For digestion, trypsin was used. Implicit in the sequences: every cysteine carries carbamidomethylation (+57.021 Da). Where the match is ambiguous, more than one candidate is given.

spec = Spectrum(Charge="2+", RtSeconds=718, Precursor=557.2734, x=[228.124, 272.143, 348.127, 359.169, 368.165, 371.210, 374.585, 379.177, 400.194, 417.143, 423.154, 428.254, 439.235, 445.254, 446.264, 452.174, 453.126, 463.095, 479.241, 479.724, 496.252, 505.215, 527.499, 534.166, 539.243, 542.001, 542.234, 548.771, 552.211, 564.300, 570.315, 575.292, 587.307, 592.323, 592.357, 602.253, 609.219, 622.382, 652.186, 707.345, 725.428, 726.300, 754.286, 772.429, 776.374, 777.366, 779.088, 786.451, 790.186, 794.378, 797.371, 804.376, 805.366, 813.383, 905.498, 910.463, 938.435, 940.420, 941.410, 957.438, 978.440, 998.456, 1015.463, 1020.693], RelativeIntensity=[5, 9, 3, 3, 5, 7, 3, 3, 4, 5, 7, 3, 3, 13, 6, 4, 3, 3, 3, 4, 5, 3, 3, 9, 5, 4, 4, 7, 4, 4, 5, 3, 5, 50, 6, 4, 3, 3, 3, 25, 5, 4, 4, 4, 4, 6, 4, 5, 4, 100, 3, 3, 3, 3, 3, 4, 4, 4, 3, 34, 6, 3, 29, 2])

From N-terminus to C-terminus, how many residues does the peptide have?
10 residues in total.

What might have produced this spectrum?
{"VGYSDFGVNR": "99%"}

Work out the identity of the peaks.
y3-NH3 at 371.21, y4 at 445.25, y5-NH3 at 575.29, y5 at 592.32, y6 at 707.35, b7 at 726.30, y7-H2O at 776.37, y7-NH3 at 777.37, y7 at 794.38, y8-NH3 at 940.42, y8 at 957.44